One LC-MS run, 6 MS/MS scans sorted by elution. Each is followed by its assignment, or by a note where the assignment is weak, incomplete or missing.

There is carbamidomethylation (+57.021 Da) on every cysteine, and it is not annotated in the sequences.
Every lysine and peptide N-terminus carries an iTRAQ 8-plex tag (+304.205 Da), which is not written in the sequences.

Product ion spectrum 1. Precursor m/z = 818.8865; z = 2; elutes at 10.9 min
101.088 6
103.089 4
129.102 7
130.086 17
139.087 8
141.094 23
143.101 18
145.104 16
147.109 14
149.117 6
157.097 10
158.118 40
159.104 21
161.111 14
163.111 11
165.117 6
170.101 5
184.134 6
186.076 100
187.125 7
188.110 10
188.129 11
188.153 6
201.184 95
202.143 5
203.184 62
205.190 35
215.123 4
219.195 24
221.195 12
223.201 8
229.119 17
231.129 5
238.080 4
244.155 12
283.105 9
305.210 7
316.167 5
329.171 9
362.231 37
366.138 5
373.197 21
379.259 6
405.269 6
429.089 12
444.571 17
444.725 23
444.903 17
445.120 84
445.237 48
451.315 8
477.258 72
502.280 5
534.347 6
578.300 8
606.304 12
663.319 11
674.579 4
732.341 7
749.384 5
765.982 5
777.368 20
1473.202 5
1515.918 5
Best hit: unknown

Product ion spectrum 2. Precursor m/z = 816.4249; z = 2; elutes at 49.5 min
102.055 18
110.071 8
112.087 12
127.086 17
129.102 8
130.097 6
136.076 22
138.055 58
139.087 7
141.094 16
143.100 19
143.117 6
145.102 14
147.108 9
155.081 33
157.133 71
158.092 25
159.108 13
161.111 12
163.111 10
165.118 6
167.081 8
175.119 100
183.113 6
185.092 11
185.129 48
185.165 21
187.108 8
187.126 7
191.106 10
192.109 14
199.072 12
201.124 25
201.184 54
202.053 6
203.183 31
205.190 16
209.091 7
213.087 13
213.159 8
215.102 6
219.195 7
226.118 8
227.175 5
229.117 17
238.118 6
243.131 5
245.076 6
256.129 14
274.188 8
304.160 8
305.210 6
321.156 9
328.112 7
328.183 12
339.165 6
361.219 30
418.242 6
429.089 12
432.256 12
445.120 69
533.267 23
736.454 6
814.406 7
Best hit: no confident match

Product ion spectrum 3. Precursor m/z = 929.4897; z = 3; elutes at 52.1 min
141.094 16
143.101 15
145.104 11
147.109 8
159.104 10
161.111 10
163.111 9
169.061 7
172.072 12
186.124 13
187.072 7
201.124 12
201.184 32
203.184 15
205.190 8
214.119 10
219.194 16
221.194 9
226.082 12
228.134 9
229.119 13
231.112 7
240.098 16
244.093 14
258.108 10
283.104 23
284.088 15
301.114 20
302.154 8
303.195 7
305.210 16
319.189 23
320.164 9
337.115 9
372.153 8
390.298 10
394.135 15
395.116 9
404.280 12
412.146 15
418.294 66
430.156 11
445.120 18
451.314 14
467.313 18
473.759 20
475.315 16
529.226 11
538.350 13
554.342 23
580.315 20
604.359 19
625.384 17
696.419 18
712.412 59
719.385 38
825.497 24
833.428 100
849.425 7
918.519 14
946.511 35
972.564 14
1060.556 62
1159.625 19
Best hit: none found

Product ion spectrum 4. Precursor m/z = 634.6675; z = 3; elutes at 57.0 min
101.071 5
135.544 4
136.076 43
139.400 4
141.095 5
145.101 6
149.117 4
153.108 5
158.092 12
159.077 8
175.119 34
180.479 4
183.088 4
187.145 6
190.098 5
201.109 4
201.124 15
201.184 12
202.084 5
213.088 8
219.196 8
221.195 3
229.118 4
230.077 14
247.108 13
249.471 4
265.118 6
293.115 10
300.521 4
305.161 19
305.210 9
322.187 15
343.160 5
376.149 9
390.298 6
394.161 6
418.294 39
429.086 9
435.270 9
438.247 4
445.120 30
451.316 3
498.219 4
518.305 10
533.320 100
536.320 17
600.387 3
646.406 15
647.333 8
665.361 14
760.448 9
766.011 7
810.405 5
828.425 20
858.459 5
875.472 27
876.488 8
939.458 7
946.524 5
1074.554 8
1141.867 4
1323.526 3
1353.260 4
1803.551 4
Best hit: LDLNDAQYETLFR
P(correct): 99%
Explained peaks:
175.119  y1
322.187  y2
435.270  y3
536.320  y4
665.361  y5
828.425  y6
418.294  b1
533.320  b2
646.406  b3
760.448  b4
875.472  b5
946.524  b6
1074.554  b7
158.092  y1-NH3
305.161  y2-NH3
518.305  y4-H2O
810.405  y6-H2O
939.458  y7-NH3
858.459  b5-NH3
390.298  a1
201.124  DL-CO internal
202.084  ND-CO internal
229.118  DL internal
230.077  ND internal
265.118  YE-CO internal
293.115  YE internal
343.160  DLN internal
376.149  YET-H2O internal
394.161  YET internal
101.071  imm. Q
136.076  imm. Y
305.210  tag ion
876.488  b5 isotope

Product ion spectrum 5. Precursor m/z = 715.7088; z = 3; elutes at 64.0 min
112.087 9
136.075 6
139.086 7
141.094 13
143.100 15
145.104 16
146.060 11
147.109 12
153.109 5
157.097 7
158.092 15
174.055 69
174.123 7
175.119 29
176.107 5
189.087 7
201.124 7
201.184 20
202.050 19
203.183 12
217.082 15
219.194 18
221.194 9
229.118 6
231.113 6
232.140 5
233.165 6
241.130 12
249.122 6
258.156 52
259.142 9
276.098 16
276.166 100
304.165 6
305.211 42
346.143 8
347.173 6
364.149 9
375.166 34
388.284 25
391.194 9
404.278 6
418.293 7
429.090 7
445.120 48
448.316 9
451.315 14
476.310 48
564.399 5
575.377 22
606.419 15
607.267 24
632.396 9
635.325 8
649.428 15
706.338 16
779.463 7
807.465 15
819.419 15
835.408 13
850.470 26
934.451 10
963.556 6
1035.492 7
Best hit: no confident match

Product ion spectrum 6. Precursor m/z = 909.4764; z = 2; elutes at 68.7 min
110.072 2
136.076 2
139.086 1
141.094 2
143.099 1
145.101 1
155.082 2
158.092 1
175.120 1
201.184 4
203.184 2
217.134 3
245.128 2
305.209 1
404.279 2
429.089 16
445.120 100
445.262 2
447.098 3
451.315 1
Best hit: none found

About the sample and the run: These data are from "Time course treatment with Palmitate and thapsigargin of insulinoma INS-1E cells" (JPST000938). The sample originates from Rattus rattus. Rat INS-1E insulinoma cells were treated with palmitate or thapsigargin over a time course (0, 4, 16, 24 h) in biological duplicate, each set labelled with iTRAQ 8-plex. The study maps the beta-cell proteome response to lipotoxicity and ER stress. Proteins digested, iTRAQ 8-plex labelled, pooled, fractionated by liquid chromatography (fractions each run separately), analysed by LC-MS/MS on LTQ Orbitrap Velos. Proteins were subjected to digestion with trypsin. Recorded with HCD fragmentation (instrument: LTQ Orbitrap Velos).